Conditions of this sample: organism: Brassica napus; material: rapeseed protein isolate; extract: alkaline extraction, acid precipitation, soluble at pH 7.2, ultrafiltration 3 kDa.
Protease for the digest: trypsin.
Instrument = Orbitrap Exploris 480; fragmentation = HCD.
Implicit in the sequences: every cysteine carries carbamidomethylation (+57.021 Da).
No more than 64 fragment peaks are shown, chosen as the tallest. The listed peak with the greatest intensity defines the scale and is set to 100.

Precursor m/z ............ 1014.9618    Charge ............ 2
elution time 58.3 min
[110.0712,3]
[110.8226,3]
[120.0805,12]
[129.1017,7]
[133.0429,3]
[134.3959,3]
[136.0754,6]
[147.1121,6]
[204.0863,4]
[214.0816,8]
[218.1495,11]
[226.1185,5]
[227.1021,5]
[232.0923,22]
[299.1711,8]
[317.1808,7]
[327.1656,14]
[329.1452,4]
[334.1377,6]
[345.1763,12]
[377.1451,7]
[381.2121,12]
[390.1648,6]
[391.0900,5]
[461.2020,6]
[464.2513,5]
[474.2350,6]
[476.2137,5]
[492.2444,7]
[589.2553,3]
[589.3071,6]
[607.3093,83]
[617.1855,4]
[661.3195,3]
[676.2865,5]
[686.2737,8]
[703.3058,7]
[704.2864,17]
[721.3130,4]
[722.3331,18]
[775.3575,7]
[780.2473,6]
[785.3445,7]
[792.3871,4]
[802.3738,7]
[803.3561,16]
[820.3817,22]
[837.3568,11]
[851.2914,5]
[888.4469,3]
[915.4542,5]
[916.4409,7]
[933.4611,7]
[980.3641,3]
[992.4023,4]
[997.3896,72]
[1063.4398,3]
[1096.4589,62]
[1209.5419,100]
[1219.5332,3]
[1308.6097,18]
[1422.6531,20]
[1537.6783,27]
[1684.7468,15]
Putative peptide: SGSLFDNVLVCDDPEYAK [0.99]
Precursor mass error: -2.7 ppm | Explained intensity: 88% | Bonds covered: 14 of 17 | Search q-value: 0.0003
Annotation:
[110.0712,3] <?>
[110.8226,3] <?>
[120.0805,12] <immonium F>
[129.1017,7] <y_1-H2O>
[133.0429,3] <immonium C(cam)>
[134.3959,3] <?>
[136.0754,6] <immonium Y>
[147.1121,6] <y_1>
[204.0863,4] <?>
[214.0816,8] <b_3-H2O>
[218.1495,11] <y_2>
[226.1185,5] <?>
[227.1021,5] <internal PE>
[232.0923,22] <b_3>
[299.1711,8] <?>
[317.1808,7] <a_4>
[327.1656,14] <b_4-H2O>
[329.1452,4] <internal DNV>
[334.1377,6] <?>
[345.1763,12] <b_4>
[377.1451,7] <internal FDN>
[381.2121,12] <y_3>
[390.1648,6] <internal PEY>
[391.0900,5] <internal CDD>
[461.2020,6] <internal PEYA>
[464.2513,5] <a_5>
[474.2350,6] <b_5-H2O>
[476.2137,5] <internal FDNV>
[492.2444,7] <b_5>
[589.2553,3] <b_6-H2O>
[589.3071,6] <?>
[607.3093,83] <y_5>
[617.1855,4] <?>
[661.3195,3] <?>
[676.2865,5] <?>
[686.2737,8] <?>
[703.3058,7] <b_7-H2O>
[704.2864,17] <b_7-NH3>
[721.3130,4] <b_7>
[722.3331,18] <y_6>
[775.3575,7] <?>
[780.2473,6] <?>
[785.3445,7] <?>
[792.3871,4] <a_8>
[802.3738,7] <b_8-H2O>
[803.3561,16] <b_8-NH3>
[820.3817,22] <b_8>
[837.3568,11] <y_7>
[851.2914,5] <?>
[888.4469,3] <?>
[915.4542,5] <b_9-H2O>
[916.4409,7] <b_9-NH3>
[933.4611,7] <b_9>
[980.3641,3] <y_8-NH3>
[992.4023,4] <?>
[997.3896,72] <y_8>
[1063.4398,3] <?>
[1096.4589,62] <y_9>
[1209.5419,100] <y_10>
[1219.5332,3] <?>
[1308.6097,18] <y_11>
[1422.6531,20] <y_12>
[1537.6783,27] <y_13>
[1684.7468,15] <y_14>